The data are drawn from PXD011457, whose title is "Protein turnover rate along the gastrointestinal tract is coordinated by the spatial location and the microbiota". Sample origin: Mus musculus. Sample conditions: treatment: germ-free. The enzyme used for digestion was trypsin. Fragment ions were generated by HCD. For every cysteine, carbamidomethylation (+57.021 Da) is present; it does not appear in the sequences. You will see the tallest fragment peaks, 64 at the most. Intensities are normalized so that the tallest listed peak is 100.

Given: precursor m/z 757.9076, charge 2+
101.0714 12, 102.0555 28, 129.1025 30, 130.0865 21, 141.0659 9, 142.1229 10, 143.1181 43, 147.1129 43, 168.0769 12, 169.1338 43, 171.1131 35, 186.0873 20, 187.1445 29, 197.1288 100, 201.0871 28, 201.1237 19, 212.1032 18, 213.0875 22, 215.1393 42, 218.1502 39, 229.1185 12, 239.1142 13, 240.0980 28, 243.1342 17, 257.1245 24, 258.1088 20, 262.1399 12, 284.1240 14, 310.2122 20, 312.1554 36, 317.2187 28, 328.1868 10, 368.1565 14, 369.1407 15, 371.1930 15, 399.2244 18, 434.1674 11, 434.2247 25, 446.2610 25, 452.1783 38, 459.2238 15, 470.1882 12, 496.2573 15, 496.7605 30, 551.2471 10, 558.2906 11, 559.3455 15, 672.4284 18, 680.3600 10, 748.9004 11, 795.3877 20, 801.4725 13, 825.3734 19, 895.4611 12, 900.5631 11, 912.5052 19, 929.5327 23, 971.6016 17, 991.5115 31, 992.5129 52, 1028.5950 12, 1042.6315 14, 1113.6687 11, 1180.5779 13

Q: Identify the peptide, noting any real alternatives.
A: QGAETVQELLEVAK
Assignment confidence: 0.99

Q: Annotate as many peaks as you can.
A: a_1 = 101.0714 | imm. E = 102.0555 | y_1-H2O = 129.1025 | y_1-NH3 = 130.0865 | y_1 = 147.1129 | b_2-H2O = 168.0769 | b_2 = 186.0873 | y_2-NH3 = 201.1237 | y_2 = 218.1502 | b_3-H2O = 239.1142 | b_3-NH3 = 240.0980 | b_3 = 257.1245 | int GAE = 258.1088 | y_3 = 317.2187 | b_4-H2O = 368.1565 | b_4-NH3 = 369.1407 | int QEL = 371.1930 | y_4 = 446.2610 | b_5-NH3 = 470.1882 | y_5 = 559.3455 | y_6 = 672.4284 | parent-H2O^2 = 748.9004 | y_7 = 801.4725 | b_8-H2O = 825.3734 | y_8-NH3 = 912.5052 | y_8 = 929.5327 | y_9 = 1028.5950 | b_11-H2O = 1180.5779
Probably mixed in: AVLDVAETGTEAAAATGVIGGIRK [z=3] - b_2 = 171.1131 | b_4 = 399.2244 | y_9 = 900.5631 | y_10 = 971.6016 | y_11 = 1042.6315 | y_12 = 1113.6687